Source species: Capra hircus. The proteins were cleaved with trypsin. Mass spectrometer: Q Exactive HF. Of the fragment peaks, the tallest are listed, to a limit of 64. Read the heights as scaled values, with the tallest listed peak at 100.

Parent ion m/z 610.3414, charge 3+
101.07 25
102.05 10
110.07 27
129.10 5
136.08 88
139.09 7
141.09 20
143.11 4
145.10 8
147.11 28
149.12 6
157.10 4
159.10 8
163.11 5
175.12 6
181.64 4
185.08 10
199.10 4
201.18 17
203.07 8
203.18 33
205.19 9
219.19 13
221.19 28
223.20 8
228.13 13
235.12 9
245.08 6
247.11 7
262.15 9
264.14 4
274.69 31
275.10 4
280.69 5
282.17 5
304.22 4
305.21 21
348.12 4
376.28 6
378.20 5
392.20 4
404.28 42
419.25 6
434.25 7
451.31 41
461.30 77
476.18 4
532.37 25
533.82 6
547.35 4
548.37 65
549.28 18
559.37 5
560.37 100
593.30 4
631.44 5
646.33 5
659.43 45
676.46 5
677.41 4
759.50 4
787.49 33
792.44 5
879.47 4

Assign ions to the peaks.
y1 at 451.31, y2 at 548.37, y2(2+) at 274.69, y3 at 677.41, y4 at 792.44, y5 at 879.47, b1 at 404.28, b2 at 461.30, b3 at 560.37, b4 at 659.43, b5 at 787.49, a1 at 376.28, a3 at 532.37, a4 at 631.44, a5 at 759.50, int(GV-CO) at 129.10, int(GV) at 157.10, int(VQ) at 228.13, int(DE) at 245.08, imm Q at 101.07, imm E at 102.05, imm Y at 136.08, tag ion at 305.21

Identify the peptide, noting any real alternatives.
(itraq8)-VGVVQYSDEPK(itraq8) - 0.99